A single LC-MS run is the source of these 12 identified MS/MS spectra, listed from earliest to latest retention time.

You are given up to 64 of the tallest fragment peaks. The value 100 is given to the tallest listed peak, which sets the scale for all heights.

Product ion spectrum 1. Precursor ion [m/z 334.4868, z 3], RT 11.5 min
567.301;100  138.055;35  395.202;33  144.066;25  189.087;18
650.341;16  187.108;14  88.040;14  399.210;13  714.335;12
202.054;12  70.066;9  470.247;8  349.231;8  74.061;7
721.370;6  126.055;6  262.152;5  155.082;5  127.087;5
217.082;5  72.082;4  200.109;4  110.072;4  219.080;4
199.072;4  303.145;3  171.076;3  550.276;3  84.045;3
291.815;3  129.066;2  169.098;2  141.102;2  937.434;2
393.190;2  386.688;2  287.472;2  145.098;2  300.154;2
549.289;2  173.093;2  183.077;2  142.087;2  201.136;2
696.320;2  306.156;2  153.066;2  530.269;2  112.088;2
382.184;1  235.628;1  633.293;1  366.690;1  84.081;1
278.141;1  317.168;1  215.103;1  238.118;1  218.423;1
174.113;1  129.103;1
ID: DTAM(ox)PAHSR
Assignment confidence: firm, 99%
Precursor error: -1.1 ppm
Measured neutral mass: 1000.439 Da
Fragment matches:
567.301;100 [y_5+]  138.055;35 [unassigned]  395.202;33 [unassigned]  144.066;25 [unassigned]  189.087;18 [a_2+]
650.341;16 [y_6-CH4SO+]  187.108;14 [unassigned]  88.040;14 [a_1+]  399.210;13 [y_3+]  714.335;12 [y_6+]
202.054;12 [unassigned]  70.066;9 [P immonium]  470.247;8 [y_4+]  349.231;8 [unassigned]  74.061;7 [T immonium]
721.370;6 [y_7-CH4SO+]  126.055;6 [unassigned]  262.152;5 [y_2+]  155.082;5 [int TA-H2O]  127.087;5 [unassigned]
217.082;5 [b_2+]  72.082;4 [unassigned]  200.109;4 [y_3++]  110.072;4 [H immonium]  219.080;4 [int AM(ox)]
199.072;4 [b_2-H2O+]  303.145;3 [unassigned]  171.076;3 [unassigned]  550.276;3 [y_5-NH3+]  84.045;3 [unassigned]
291.815;3 [unassigned]  129.066;2 [unassigned]  169.098;2 [int PA]  141.102;2 [int PA-CO]  937.434;2 [unassigned]
393.190;2 [y_7++]  386.688;2 [unassigned]  287.472;2 [unassigned]  145.098;2 [int TA-CO]  300.154;2 [unassigned]
549.289;2 [y_5-H2O+]  173.093;2 [int TA]  183.077;2 [unassigned]  142.087;2 [unassigned]  201.136;2 [unassigned]
696.320;2 [y_6-H2O+]  306.156;2 [int PAH]  153.066;2 [unassigned]  530.269;2 [unassigned]  112.088;2 [R-NH3 immonium]
382.184;1 [y_3-NH3+]  235.628;1 [y_4++]  633.293;1 [unassigned]  366.690;1 [unassigned]  84.081;1 [unassigned]
278.141;1 [unassigned]  317.168;1 [unassigned]  215.103;1 [unassigned]  238.118;1 [unassigned]  218.423;1 [unassigned]
174.113;1 [unassigned]  129.103;1 [unassigned]

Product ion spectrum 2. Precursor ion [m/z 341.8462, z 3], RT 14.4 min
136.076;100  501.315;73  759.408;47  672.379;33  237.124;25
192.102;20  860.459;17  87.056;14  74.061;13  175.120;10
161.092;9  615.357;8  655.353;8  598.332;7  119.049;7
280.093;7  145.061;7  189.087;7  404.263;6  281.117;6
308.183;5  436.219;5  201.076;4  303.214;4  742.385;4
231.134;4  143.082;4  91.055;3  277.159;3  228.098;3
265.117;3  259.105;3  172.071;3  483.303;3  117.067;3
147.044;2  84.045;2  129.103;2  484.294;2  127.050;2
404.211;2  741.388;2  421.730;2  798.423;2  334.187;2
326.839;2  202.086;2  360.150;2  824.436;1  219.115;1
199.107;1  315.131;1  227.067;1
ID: YTSGNPTKR
Assignment confidence: firm, 99%
Precursor error: +2.2 ppm
Measured neutral mass: 1022.517 Da
Fragment matches:
136.076;100 [Y immonium]  501.315;73 [y_4+]  759.408;47 [y_7+]  672.379;33 [y_6+]  237.124;25 [a_2+]
192.102;20 [unassigned]  860.459;17 [y_8+]  87.056;14 [N immonium]  74.061;13 [T immonium]  175.120;10 [y_1+]
161.092;9 [int TS-CO]  615.357;8 [y_5+]  655.353;8 [y_6-NH3+]  598.332;7 [y_5-NH3+]  119.049;7 [unassigned]
280.093;7 [unassigned]  145.061;7 [int SG]  189.087;7 [int TS]  404.263;6 [y_3+]  281.117;6 [unassigned]
308.183;5 [y_5++]  436.219;5 [unassigned]  201.076;4 [unassigned]  303.214;4 [y_2+]  742.385;4 [y_7-NH3+]
231.134;4 [unassigned]  143.082;4 [unassigned]  91.055;3 [unassigned]  277.159;3 [unassigned]  228.098;3 [unassigned]
265.117;3 [b_2+]  259.105;3 [int SGN]  172.071;3 [int GN]  483.303;3 [y_4-H2O+]  117.067;3 [int SG-CO]
147.044;2 [unassigned]  84.045;2 [unassigned]  129.103;2 [unassigned]  484.294;2 [unassigned]  127.050;2 [int SG-H2O]
404.211;2 [unassigned]  741.388;2 [unassigned]  421.730;2 [y_8-H2O++]  798.423;2 [unassigned]  334.187;2 [unassigned]
326.839;2 [unassigned]  202.086;2 [unassigned]  360.150;2 [int TSGN]  824.436;1 [unassigned]  219.115;1 [unassigned]
199.107;1 [int PT]  315.131;1 [unassigned]  227.067;1 [unassigned]

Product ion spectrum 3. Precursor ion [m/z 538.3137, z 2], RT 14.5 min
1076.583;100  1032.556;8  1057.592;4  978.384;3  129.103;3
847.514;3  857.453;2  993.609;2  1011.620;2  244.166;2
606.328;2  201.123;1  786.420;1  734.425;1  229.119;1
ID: EVIKSM(ox)KPK
Assignment confidence: good, 90%
Precursor error: +2.0 ppm
Measured neutral mass: 1074.613 Da
Fragment matches:
1076.583;100 [unassigned]  1032.556;8 [unassigned]  1057.592;4 [unassigned]  978.384;3 [unassigned]  129.103;3 [y_1-H2O+]
847.514;3 [y_7+]  857.453;2 [unassigned]  993.609;2 [unassigned]  1011.620;2 [unassigned]  244.166;2 [y_2+]
606.328;2 [y_5+]  201.123;1 [a_2+]  786.420;1 [unassigned]  734.425;1 [y_6+]  229.119;1 [b_2+]

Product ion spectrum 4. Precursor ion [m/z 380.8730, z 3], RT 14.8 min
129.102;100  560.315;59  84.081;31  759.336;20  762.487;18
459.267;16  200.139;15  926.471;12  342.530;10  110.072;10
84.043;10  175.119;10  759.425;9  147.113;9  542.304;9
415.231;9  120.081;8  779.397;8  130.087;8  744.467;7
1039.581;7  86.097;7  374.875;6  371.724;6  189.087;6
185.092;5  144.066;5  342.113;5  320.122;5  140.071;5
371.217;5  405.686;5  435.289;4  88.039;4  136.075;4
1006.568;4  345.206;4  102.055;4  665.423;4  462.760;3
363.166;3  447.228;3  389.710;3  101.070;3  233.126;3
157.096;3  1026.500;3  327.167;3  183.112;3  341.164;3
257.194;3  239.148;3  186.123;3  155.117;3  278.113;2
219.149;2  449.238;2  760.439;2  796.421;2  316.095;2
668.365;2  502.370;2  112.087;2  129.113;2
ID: DTKQAHELAK
Assignment confidence: good, 90%
Precursor error: +3.2 ppm
Measured neutral mass: 1139.597 Da
Fragment matches:
129.102;100 [unassigned]  560.315;59 [unassigned]  84.081;31 [unassigned]  759.336;20 [unassigned]  762.487;18 [unassigned]
459.267;16 [unassigned]  200.139;15 [unassigned]  926.471;12 [unassigned]  342.530;10 [unassigned]  110.072;10 [H immonium]
84.043;10 [E-H2O immonium]  175.119;10 [unassigned]  759.425;9 [unassigned]  147.113;9 [y_1+]  542.304;9 [unassigned]
415.231;9 [unassigned]  120.081;8 [unassigned]  779.397;8 [y_7-NH3+]  130.087;8 [y_1-NH3+]  744.467;7 [unassigned]
1039.581;7 [unassigned]  86.097;7 [L/I immonium]  374.875;6 [unassigned]  371.724;6 [unassigned]  189.087;6 [a_2+]
185.092;5 [unassigned]  144.066;5 [unassigned]  342.113;5 [unassigned]  320.122;5 [unassigned]  140.071;5 [unassigned]
371.217;5 [unassigned]  405.686;5 [b_7++]  435.289;4 [unassigned]  88.039;4 [a_1+]  136.075;4 [unassigned]
1006.568;4 [unassigned]  345.206;4 [unassigned]  102.055;4 [E immonium]  665.423;4 [unassigned]  462.760;3 [y_8++]
363.166;3 [unassigned]  447.228;3 [unassigned]  389.710;3 [y_7-H2O++]  101.070;3 [Q immonium]  233.126;3 [unassigned]
157.096;3 [unassigned]  1026.500;3 [unassigned]  327.167;3 [unassigned]  183.112;3 [unassigned]  341.164;3 [b_6++]
257.194;3 [unassigned]  239.148;3 [unassigned]  186.123;3 [unassigned]  155.117;3 [unassigned]  278.113;2 [unassigned]
219.149;2 [unassigned]  449.238;2 [unassigned]  760.439;2 [unassigned]  796.421;2 [y_7+]  316.095;2 [unassigned]
668.365;2 [y_6+]  502.370;2 [unassigned]  112.087;2 [unassigned]  129.113;2 [unassigned]

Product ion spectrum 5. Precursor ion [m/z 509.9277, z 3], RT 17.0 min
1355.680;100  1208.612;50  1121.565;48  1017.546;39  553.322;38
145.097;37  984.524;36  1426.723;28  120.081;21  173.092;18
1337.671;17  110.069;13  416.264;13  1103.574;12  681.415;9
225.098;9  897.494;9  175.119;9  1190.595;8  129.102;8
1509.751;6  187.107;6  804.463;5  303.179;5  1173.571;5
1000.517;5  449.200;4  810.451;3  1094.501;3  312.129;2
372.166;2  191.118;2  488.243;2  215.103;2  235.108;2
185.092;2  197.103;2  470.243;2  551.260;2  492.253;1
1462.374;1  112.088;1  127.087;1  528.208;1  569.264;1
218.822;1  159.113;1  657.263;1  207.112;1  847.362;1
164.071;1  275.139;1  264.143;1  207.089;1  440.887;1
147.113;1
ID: TAFSHSSEKHIQR
Assignment confidence: firm, 99%
Precursor error: +1.5 ppm
Measured neutral mass: 1526.761 Da
Fragment matches:
1355.680;100 [y_11+]  1208.612;50 [y_10+]  1121.565;48 [unassigned]  1017.546;39 [unassigned]  553.322;38 [y_4+]
145.097;37 [a_2+]  984.524;36 [y_8+]  1426.723;28 [y_12+]  120.081;21 [F immonium]  173.092;18 [b_2+]
1337.671;17 [y_11-H2O+]  110.069;13 [H immonium]  416.264;13 [y_3+]  1103.574;12 [y_9-H2O+]  681.415;9 [y_5+]
225.098;9 [int SH]  897.494;9 [y_7+]  175.119;9 [y_1+]  1190.595;8 [y_10-H2O+]  129.102;8 [unassigned]
1509.751;6 [unassigned]  187.107;6 [unassigned]  804.463;5 [unassigned]  303.179;5 [y_2+]  1173.571;5 [unassigned]
1000.517;5 [unassigned]  449.200;4 [unassigned]  810.451;3 [y_6+]  1094.501;3 [b_10-H2O+]  312.129;2 [int SHS]
372.166;2 [int FSH]  191.118;2 [unassigned]  488.243;2 [unassigned]  215.103;2 [unassigned]  235.108;2 [int FS]
185.092;2 [unassigned]  197.103;2 [int SH-CO]  470.243;2 [unassigned]  551.260;2 [unassigned]  492.253;1 [unassigned]
1462.374;1 [unassigned]  112.088;1 [R-NH3 immonium]  127.087;1 [unassigned]  528.208;1 [unassigned]  569.264;1 [unassigned]
218.822;1 [unassigned]  159.113;1 [unassigned]  657.263;1 [unassigned]  207.112;1 [int FS-CO]  847.362;1 [b_8+]
164.071;1 [unassigned]  275.139;1 [unassigned]  264.143;1 [unassigned]  207.089;1 [int SH-H2O]  440.887;1 [unassigned]
147.113;1 [unassigned]

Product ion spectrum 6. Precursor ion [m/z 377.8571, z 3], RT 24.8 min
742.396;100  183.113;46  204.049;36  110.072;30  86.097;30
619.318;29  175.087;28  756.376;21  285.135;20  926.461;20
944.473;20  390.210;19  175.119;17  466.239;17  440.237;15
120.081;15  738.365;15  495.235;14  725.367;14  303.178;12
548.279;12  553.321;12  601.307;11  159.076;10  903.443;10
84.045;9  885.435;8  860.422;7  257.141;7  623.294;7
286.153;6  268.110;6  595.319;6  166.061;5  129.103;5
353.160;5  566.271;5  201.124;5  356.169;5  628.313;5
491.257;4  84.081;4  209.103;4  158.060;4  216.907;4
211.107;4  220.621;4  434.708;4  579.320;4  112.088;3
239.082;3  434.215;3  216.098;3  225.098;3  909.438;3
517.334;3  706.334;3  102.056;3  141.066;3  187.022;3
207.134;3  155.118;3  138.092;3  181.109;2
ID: EVFHAGTSQR
Assignment confidence: firm, 99%
Precursor error: +2.3 ppm
Measured neutral mass: 1130.549 Da
Fragment matches:
742.396;100 [unassigned]  183.113;46 [unassigned]  204.049;36 [unassigned]  110.072;30 [H immonium]  86.097;30 [unassigned]
619.318;29 [y_6+]  175.087;28 [unassigned]  756.376;21 [y_7+]  285.135;20 [unassigned]  926.461;20 [unassigned]
944.473;20 [unassigned]  390.210;19 [y_3+]  175.119;17 [y_1+]  466.239;17 [unassigned]  440.237;15 [unassigned]
120.081;15 [F immonium]  738.365;15 [y_7-H2O+]  495.235;14 [b_4-H2O+]  725.367;14 [unassigned]  303.178;12 [y_2+]
548.279;12 [y_5+]  553.321;12 [unassigned]  601.307;11 [y_6-H2O+]  159.076;10 [unassigned]  903.443;10 [y_8+]
84.045;9 [E-H2O immonium]  885.435;8 [y_8-H2O+]  860.422;7 [unassigned]  257.141;7 [unassigned]  623.294;7 [b_6-H2O+]
286.153;6 [y_2-NH3+]  268.110;6 [unassigned]  595.319;6 [unassigned]  166.061;5 [unassigned]  129.103;5 [unassigned]
353.160;5 [unassigned]  566.271;5 [b_5-H2O+]  201.124;5 [a_2+]  356.169;5 [int FHA]  628.313;5 [unassigned]
491.257;4 [y_4+]  84.081;4 [unassigned]  209.103;4 [unassigned]  158.060;4 [unassigned]  216.907;4 [unassigned]
211.107;4 [b_2-H2O+]  220.621;4 [unassigned]  434.708;4 [unassigned]  579.320;4 [unassigned]  112.088;3 [R-NH3 immonium]
239.082;3 [unassigned]  434.215;3 [unassigned]  216.098;3 [unassigned]  225.098;3 [unassigned]  909.438;3 [unassigned]
517.334;3 [unassigned]  706.334;3 [unassigned]  102.056;3 [a_1+]  141.066;3 [unassigned]  187.022;3 [unassigned]
207.134;3 [unassigned]  155.118;3 [unassigned]  138.092;3 [unassigned]  181.109;2 [unassigned]
Looks chimeric with: HSQLILHQR, 3+, precursor 377.88. Ions: b_2+ 225.098, b_3+ 353.160, y_3+ 440.237, b_4+ 466.239, y_4+ 553.321

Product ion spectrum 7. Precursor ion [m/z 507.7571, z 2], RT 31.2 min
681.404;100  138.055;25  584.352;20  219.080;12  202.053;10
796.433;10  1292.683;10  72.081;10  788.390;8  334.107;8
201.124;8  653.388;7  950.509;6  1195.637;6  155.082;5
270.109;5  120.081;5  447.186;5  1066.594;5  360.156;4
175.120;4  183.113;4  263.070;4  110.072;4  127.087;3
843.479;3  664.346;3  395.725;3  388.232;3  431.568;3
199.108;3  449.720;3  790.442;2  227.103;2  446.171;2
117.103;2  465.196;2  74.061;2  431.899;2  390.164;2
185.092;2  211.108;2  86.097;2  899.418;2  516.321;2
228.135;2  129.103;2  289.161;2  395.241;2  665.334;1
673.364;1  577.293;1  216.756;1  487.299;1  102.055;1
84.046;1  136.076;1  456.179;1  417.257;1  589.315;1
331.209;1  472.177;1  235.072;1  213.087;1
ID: AM(ox)DPPVVNR
Assignment confidence: firm, 99%
Precursor error: +3.2 ppm
Measured neutral mass: 1013.500 Da
Fragment matches:
681.404;100 [y_6+]  138.055;25 [unassigned]  584.352;20 [y_5+]  219.080;12 [b_2+]  202.053;10 [unassigned]
796.433;10 [y_7+]  1292.683;10 [unassigned]  72.081;10 [V immonium]  788.390;8 [unassigned]  334.107;8 [b_3+]
201.124;8 [unassigned]  653.388;7 [unassigned]  950.509;6 [unassigned]  1195.637;6 [unassigned]  155.082;5 [b_2-CH4SO+]
270.109;5 [b_3-CH4SO+]  120.081;5 [unassigned]  447.186;5 [unassigned]  1066.594;5 [unassigned]  360.156;4 [unassigned]
175.120;4 [y_1+]  183.113;4 [unassigned]  263.070;4 [int M(ox)D]  110.072;4 [unassigned]  127.087;3 [unassigned]
843.479;3 [unassigned]  664.346;3 [unassigned]  395.725;3 [unassigned]  388.232;3 [y_3+]  431.568;3 [unassigned]
199.108;3 [unassigned]  449.720;3 [unassigned]  790.442;2 [unassigned]  227.103;2 [unassigned]  446.171;2 [unassigned]
117.103;2 [unassigned]  465.196;2 [unassigned]  74.061;2 [unassigned]  431.899;2 [unassigned]  390.164;2 [unassigned]
185.092;2 [int DP-CO]  211.108;2 [unassigned]  86.097;2 [unassigned]  899.418;2 [unassigned]  516.321;2 [unassigned]
228.135;2 [unassigned]  129.103;2 [unassigned]  289.161;2 [y_2+]  395.241;2 [unassigned]  665.334;1 [unassigned]
673.364;1 [unassigned]  577.293;1 [unassigned]  216.756;1 [unassigned]  487.299;1 [y_4+]  102.055;1 [unassigned]
84.046;1 [unassigned]  136.076;1 [unassigned]  456.179;1 [unassigned]  417.257;1 [unassigned]  589.315;1 [unassigned]
331.209;1 [unassigned]  472.177;1 [unassigned]  235.072;1 [unassigned]  213.087;1 [int DP]

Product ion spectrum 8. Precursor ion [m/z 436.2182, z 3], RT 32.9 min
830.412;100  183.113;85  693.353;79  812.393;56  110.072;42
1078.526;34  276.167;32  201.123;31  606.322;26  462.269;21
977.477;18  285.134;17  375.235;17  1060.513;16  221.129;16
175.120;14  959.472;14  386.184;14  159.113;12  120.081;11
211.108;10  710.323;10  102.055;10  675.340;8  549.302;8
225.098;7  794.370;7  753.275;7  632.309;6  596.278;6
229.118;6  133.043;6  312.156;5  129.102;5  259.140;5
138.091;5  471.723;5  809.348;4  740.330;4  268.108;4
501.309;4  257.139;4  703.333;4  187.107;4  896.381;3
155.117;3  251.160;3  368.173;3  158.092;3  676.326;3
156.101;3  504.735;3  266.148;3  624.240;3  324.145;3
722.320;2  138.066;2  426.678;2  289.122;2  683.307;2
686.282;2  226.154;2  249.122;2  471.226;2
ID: EVTFHSGSSVTR
Assignment confidence: firm, 99%
Precursor error: +1.1 ppm
Measured neutral mass: 1305.633 Da
Fragment matches:
830.412;100 [y_8+]  183.113;85 [unassigned]  693.353;79 [y_7+]  812.393;56 [y_8-H2O+]  110.072;42 [H immonium]
1078.526;34 [y_10+]  276.167;32 [y_2+]  201.123;31 [a_2+]  606.322;26 [y_6+]  462.269;21 [y_4+]
977.477;18 [y_9+]  285.134;17 [int FH]  375.235;17 [y_3+]  1060.513;16 [y_10-H2O+]  221.129;16 [int TF-CO]
175.120;14 [y_1+]  959.472;14 [y_9-H2O+]  386.184;14 [int TFH]  159.113;12 [int SV-CO]  120.081;11 [F immonium]
211.108;10 [b_2-H2O+]  710.323;10 [unassigned]  102.055;10 [a_1+]  675.340;8 [y_7-H2O+]  549.302;8 [y_5+]
225.098;7 [int HS]  794.370;7 [unassigned]  753.275;7 [unassigned]  632.309;6 [unassigned]  596.278;6 [b_5-H2O+]
229.118;6 [b_2+]  133.043;6 [unassigned]  312.156;5 [b_3-H2O+]  129.102;5 [unassigned]  259.140;5 [y_2-NH3+]
138.091;5 [unassigned]  471.723;5 [unassigned]  809.348;4 [unassigned]  740.330;4 [b_7-H2O+]  268.108;4 [unassigned]
501.309;4 [unassigned]  257.139;4 [int FH-CO]  703.333;4 [unassigned]  187.107;4 [int SV]  896.381;3 [unassigned]
155.117;3 [unassigned]  251.160;3 [unassigned]  368.173;3 [int TFH-H2O]  158.092;3 [y_1-NH3+]  676.326;3 [y_7-NH3+]
156.101;3 [unassigned]  504.735;3 [unassigned]  266.148;3 [y_5-H2O++]  624.240;3 [unassigned]  324.145;3 [unassigned]
722.320;2 [unassigned]  138.066;2 [unassigned]  426.678;2 [unassigned]  289.122;2 [unassigned]  683.307;2 [b_6-H2O+]
686.282;2 [unassigned]  226.154;2 [unassigned]  249.122;2 [int TF]  471.226;2 [unassigned]

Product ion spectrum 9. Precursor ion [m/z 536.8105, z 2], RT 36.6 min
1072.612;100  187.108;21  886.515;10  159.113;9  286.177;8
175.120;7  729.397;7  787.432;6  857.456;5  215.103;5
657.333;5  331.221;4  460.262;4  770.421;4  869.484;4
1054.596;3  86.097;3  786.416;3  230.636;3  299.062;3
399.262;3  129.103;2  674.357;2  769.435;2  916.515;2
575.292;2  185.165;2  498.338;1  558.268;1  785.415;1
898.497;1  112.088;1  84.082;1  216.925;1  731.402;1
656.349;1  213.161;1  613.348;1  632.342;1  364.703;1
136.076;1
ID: SVVIVDERR
Assignment confidence: firm, 99%
Precursor error: +2.6 ppm
Measured neutral mass: 1071.606 Da
Fragment matches:
1072.612;100 [precursor+]  187.108;21 [b_2+]  886.515;10 [y_7+]  159.113;9 [a_2+]  286.177;8 [b_3+]
175.120;7 [y_1+]  729.397;7 [unassigned]  787.432;6 [y_6+]  857.456;5 [unassigned]  215.103;5 [int VD]
657.333;5 [y_5-NH3+]  331.221;4 [y_2+]  460.262;4 [y_3+]  770.421;4 [y_6-NH3+]  869.484;4 [y_7-NH3+]
1054.596;3 [unassigned]  86.097;3 [L/I immonium]  786.416;3 [unassigned]  230.636;3 [unassigned]  299.062;3 [unassigned]
399.262;3 [b_4+]  129.103;2 [unassigned]  674.357;2 [y_5+]  769.435;2 [y_6-H2O+]  916.515;2 [unassigned]
575.292;2 [y_4+]  185.165;2 [int VI-CO]  498.338;1 [b_5+]  558.268;1 [y_4-NH3+]  785.415;1 [unassigned]
898.497;1 [b_8+]  112.088;1 [R-NH3 immonium]  84.082;1 [unassigned]  216.925;1 [unassigned]  731.402;1 [unassigned]
656.349;1 [y_5-H2O+]  213.161;1 [int VI]  613.348;1 [b_6+]  632.342;1 [unassigned]  364.703;1 [unassigned]
136.076;1 [unassigned]

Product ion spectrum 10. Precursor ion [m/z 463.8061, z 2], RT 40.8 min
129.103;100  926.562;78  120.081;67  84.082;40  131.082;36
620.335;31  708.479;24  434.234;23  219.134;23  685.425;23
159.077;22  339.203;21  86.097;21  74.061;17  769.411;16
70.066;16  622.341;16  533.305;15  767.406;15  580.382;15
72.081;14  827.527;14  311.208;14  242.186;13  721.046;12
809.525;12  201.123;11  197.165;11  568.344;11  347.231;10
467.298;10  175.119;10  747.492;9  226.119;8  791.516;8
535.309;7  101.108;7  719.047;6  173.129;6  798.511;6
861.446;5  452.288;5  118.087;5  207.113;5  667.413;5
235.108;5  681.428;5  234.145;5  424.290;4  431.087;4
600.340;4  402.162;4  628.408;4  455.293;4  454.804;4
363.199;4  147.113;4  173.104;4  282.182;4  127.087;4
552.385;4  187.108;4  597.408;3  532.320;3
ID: KIGPALKTV
Assignment confidence: firm, 99%
Precursor error: +1.7 ppm
Measured neutral mass: 925.598 Da
Fragment matches:
129.103;100 [unassigned]  926.562;78 [unassigned]  120.081;67 [unassigned]  84.082;40 [K-NH3 immonium]  131.082;36 [unassigned]
620.335;31 [unassigned]  708.479;24 [b_7+]  434.234;23 [unassigned]  219.134;23 [y_2+]  685.425;23 [y_7+]
159.077;22 [unassigned]  339.203;21 [int IGPA]  86.097;21 [L/I immonium]  74.061;17 [T immonium]  769.411;16 [unassigned]
70.066;16 [P immonium]  622.341;16 [unassigned]  533.305;15 [unassigned]  767.406;15 [unassigned]  580.382;15 [b_6+]
72.081;14 [V immonium]  827.527;14 [unassigned]  311.208;14 [unassigned]  242.186;13 [b_2+]  721.046;12 [unassigned]
809.525;12 [b_8+]  201.123;11 [y_2-H2O+]  197.165;11 [unassigned]  568.344;11 [unassigned]  347.231;10 [y_3+]
467.298;10 [b_5+]  175.119;10 [unassigned]  747.492;9 [unassigned]  226.119;8 [int GPA]  791.516;8 [b_8-H2O+]
535.309;7 [unassigned]  101.108;7 [a_1+]  719.047;6 [unassigned]  173.129;6 [unassigned]  798.511;6 [y_8+]
861.446;5 [unassigned]  452.288;5 [unassigned]  118.087;5 [y_1+]  207.113;5 [unassigned]  667.413;5 [y_7-H2O+]
235.108;5 [unassigned]  681.428;5 [unassigned]  234.145;5 [unassigned]  424.290;4 [unassigned]  431.087;4 [unassigned]
600.340;4 [unassigned]  402.162;4 [unassigned]  628.408;4 [y_6+]  455.293;4 [precursor-NH3++]  454.804;4 [precursor-H2O++]
363.199;4 [unassigned]  147.113;4 [unassigned]  173.104;4 [unassigned]  282.182;4 [b_3-NH3+]  127.087;4 [unassigned]
552.385;4 [a_6+]  187.108;4 [unassigned]  597.408;3 [unassigned]  532.320;3 [unassigned]

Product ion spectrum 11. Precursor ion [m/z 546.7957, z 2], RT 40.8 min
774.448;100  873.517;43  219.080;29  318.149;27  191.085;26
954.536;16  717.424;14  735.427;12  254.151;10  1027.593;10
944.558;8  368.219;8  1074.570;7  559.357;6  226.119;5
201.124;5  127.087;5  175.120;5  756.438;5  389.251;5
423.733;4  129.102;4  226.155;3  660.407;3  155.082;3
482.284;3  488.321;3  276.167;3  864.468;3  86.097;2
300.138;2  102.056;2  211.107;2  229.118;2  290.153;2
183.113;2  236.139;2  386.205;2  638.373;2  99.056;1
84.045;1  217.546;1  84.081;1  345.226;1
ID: EVEPGVHLGR
Assignment confidence: good, 90%
Precursor error: +4.1 ppm
Measured neutral mass: 1091.577 Da
Fragment matches:
774.448;100 [unassigned]  873.517;43 [unassigned]  219.080;29 [unassigned]  318.149;27 [unassigned]  191.085;26 [unassigned]
954.536;16 [unassigned]  717.424;14 [unassigned]  735.427;12 [y_7+]  254.151;10 [unassigned]  1027.593;10 [unassigned]
944.558;8 [unassigned]  368.219;8 [y_7++]  1074.570;7 [unassigned]  559.357;6 [unassigned]  226.119;5 [unassigned]
201.124;5 [a_2+]  127.087;5 [unassigned]  175.120;5 [y_1+]  756.438;5 [unassigned]  389.251;5 [unassigned]
423.733;4 [y_8-H2O++]  129.102;4 [unassigned]  226.155;3 [unassigned]  660.407;3 [unassigned]  155.082;3 [unassigned]
482.284;3 [y_4+]  488.321;3 [unassigned]  276.167;3 [unassigned]  864.468;3 [y_8+]  86.097;2 [L/I immonium]
300.138;2 [unassigned]  102.056;2 [a_1+]  211.107;2 [b_2-H2O+]  229.118;2 [b_2+]  290.153;2 [unassigned]
183.113;2 [unassigned]  236.139;2 [unassigned]  386.205;2 [unassigned]  638.373;2 [y_6+]  99.056;1 [unassigned]
84.045;1 [E-H2O immonium]  217.546;1 [unassigned]  84.081;1 [unassigned]  345.226;1 [y_3+]

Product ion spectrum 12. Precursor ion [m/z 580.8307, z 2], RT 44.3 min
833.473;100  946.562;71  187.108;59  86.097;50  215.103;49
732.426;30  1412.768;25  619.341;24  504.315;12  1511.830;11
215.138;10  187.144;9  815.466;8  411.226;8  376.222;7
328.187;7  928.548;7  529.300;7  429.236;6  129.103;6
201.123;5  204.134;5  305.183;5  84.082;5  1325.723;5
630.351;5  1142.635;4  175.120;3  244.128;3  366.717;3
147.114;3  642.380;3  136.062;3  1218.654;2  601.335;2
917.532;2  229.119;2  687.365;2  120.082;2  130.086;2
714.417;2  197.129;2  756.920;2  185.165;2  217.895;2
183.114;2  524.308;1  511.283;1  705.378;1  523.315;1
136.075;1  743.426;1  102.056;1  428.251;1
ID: DVITIDKATGK
Assignment confidence: firm, 99%
Precursor error: +1.7 ppm
Measured neutral mass: 1159.647 Da
Fragment matches:
833.473;100 [y_8+]  946.562;71 [y_9+]  187.108;59 [a_2+]  86.097;50 [L/I immonium]  215.103;49 [b_2+]
732.426;30 [y_7+]  1412.768;25 [unassigned]  619.341;24 [y_6+]  504.315;12 [y_5+]  1511.830;11 [unassigned]
215.138;10 [int IT]  187.144;9 [int IT-CO]  815.466;8 [y_8-H2O+]  411.226;8 [b_4-H2O+]  376.222;7 [y_4+]
328.187;7 [b_3+]  928.548;7 [y_9-H2O+]  529.300;7 [unassigned]  429.236;6 [b_4+]  129.103;6 [y_1-H2O+]
201.123;5 [int ID-CO]  204.134;5 [y_2+]  305.183;5 [y_3+]  84.082;5 [K-NH3 immonium]  1325.723;5 [unassigned]
630.351;5 [unassigned]  1142.635;4 [unassigned]  175.120;3 [unassigned]  244.128;3 [int DK]  366.717;3 [y_7++]
147.114;3 [y_1+]  642.380;3 [unassigned]  136.062;3 [unassigned]  1218.654;2 [unassigned]  601.335;2 [y_6-H2O+]
917.532;2 [unassigned]  229.119;2 [int ID]  687.365;2 [unassigned]  120.082;2 [unassigned]  130.086;2 [y_1-NH3+]
714.417;2 [y_7-H2O+]  197.129;2 [int IT-H2O]  756.920;2 [unassigned]  185.165;2 [unassigned]  217.895;2 [unassigned]
183.114;2 [unassigned]  524.308;1 [b_5-H2O+]  511.283;1 [unassigned]  705.378;1 [unassigned]  523.315;1 [y_10++]
136.075;1 [unassigned]  743.426;1 [unassigned]  102.056;1 [unassigned]  428.251;1 [int IDKA]

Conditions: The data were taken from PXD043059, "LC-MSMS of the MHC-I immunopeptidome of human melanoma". Sample organism: Homo sapiens. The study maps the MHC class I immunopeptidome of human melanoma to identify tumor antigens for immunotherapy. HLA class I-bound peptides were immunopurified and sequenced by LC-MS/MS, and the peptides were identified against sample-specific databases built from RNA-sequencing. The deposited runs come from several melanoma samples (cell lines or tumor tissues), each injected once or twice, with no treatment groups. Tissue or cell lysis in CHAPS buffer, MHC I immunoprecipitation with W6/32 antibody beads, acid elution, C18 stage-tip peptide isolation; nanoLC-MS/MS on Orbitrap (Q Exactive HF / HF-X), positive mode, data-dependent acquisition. Experimental condition: extract: MHC class I immunoprecipitated peptides. These are peptides measured without any protease digest.